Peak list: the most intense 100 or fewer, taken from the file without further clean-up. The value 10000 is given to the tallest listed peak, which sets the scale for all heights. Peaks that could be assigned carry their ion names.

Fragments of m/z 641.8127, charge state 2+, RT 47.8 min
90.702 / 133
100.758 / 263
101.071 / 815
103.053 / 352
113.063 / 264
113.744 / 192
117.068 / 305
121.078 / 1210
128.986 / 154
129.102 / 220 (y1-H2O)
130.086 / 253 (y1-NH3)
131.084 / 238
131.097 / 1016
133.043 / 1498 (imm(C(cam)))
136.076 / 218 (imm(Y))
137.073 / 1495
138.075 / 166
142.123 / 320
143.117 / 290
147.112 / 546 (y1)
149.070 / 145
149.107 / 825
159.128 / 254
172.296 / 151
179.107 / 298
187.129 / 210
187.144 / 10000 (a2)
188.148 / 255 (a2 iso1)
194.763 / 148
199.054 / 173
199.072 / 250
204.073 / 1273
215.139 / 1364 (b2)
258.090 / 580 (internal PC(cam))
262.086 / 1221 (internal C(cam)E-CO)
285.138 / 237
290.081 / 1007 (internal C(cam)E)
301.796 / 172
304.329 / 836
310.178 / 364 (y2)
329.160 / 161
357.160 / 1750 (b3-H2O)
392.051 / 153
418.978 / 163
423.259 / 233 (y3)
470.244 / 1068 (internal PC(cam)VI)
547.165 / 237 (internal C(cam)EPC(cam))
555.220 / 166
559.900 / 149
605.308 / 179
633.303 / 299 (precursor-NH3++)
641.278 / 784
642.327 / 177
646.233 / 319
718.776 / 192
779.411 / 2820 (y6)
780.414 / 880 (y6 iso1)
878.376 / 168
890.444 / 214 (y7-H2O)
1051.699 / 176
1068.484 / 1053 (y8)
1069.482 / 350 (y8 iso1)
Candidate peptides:
* TIC(cam)EPC(cam)VIYK [near certain]
Monoisotopic mass: 1281.6097 Da | Error: +0.9 ppm | Share of listed intensity explained: 64% | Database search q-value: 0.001 | Residues the ladder does not order: T1-I2, C3-E4, P5-V7

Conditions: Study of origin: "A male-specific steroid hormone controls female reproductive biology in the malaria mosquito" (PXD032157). Sample: Anopheles gambiae str. PEST. Sample conditions: material: female atrium (lower reproductive tract); treatment: mated to unlabelled male; time: 24 hours post-mating; extract: pellet (insoluble fraction). enzyme=trypsin. Tandem mass spectra were obtained on Q Exactive HF by means of HCD fragmentation.